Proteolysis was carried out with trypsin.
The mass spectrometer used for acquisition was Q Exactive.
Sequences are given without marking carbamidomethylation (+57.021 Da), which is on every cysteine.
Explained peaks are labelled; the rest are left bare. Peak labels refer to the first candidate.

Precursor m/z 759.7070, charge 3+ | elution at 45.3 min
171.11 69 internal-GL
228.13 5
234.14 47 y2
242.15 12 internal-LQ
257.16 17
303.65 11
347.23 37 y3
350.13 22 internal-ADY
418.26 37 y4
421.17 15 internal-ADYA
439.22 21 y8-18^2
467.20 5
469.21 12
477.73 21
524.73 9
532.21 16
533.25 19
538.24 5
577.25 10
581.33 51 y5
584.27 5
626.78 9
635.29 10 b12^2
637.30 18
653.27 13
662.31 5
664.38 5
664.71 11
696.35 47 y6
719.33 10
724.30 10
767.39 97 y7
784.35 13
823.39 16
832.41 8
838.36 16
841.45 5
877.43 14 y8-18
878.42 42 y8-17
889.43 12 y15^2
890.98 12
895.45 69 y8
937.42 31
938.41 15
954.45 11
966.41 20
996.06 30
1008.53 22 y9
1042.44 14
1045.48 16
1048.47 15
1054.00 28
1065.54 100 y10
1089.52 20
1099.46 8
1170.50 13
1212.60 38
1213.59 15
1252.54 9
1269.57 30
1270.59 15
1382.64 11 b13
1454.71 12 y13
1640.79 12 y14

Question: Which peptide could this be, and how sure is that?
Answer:
- QAGDGAHWNQFGLQADYALSK, probability 0.90

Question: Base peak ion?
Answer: It is y10 at m/z 1065.54: the last 10 residues (GLQADYALSK), charge 1+.